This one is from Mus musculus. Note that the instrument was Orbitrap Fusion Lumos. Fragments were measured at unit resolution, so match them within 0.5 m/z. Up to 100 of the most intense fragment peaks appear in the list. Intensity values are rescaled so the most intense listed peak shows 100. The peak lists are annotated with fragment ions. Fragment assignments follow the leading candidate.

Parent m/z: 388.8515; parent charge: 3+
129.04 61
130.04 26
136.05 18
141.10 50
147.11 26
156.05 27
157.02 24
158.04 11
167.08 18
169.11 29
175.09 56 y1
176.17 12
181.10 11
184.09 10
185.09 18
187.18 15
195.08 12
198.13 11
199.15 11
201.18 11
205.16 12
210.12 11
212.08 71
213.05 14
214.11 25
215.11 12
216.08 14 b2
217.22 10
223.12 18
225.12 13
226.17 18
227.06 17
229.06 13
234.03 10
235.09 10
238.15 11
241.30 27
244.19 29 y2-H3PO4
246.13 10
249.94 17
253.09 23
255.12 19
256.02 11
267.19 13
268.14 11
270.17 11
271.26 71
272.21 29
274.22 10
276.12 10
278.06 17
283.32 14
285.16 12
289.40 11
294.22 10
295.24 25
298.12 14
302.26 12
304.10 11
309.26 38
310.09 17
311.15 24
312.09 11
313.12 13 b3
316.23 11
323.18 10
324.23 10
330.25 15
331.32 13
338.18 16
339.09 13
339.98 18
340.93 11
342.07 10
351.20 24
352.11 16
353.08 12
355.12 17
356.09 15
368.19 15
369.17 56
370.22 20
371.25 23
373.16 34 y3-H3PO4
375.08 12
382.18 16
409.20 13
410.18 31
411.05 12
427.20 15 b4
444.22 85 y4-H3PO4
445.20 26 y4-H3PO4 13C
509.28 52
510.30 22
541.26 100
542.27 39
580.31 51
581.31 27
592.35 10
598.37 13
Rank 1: SKPNVPAES(+79.97)R
Estimated confidence: very high, 99%
Modified residues: phosphorylation on S9
Molecular formula: C45H78N15O19P
Monoisotopic mass: 1163.5336 Da
Precursor mass error: -0.8 ppm
Share of listed intensity explained: 13%
Bond coverage: 4 of 9
From protein: Serine/arginine-rich splicing factor 4 (Srsf4, Q8VE97)
Stretches of unproven order: S1-K2, V5-S9